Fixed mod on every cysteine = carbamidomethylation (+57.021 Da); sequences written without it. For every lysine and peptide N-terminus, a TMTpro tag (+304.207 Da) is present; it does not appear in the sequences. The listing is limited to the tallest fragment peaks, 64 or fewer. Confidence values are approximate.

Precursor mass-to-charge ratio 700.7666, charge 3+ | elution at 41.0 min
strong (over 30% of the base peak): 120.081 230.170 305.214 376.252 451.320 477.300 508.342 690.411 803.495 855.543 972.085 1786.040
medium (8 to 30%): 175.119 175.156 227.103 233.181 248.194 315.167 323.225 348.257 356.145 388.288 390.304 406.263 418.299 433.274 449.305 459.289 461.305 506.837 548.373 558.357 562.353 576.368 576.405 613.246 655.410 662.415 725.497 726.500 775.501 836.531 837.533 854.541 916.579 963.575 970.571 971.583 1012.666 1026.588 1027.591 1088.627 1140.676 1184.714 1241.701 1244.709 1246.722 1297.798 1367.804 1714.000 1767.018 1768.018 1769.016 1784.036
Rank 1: ATVNLLGDEKK, firm
Modified residues: only the fixed ones; Molecular formula: C75[13C]21H165N17[15N]6O27; Calculated mass: 2099.2772 Da; Error: +0.4 ppm; Matched intensity: 44%; Bond coverage: 8 of 10; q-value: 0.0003; Measured neutral mass: 2099.278 Da; Order not fixed by the main ion series: G7-D8, E9-K10
Peak assignments: 690.411 b4 | 451.320 y1 | 376.252 b1 | 305.214 intact tag | 477.300 b2 | 803.495 b5 | 348.257 a1 | 576.368 b3 | 1184.714 y5 | 1088.627 b8 | 916.579 b6 | 1297.798 y6 | 459.289 b2-H2O | 548.373 a3 | 506.837 y3++ | 558.357 b3-H2O | 775.501 a5 | 1012.666 y3 | 662.415 a4 | 315.167 internal TVN | 449.305 a2

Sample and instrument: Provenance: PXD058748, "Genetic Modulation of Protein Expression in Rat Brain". Source species: Rattus norvegicus. Proteins were digested with trypsin. The fragmentation method was HCD, and the measurements were made on Orbitrap Fusion.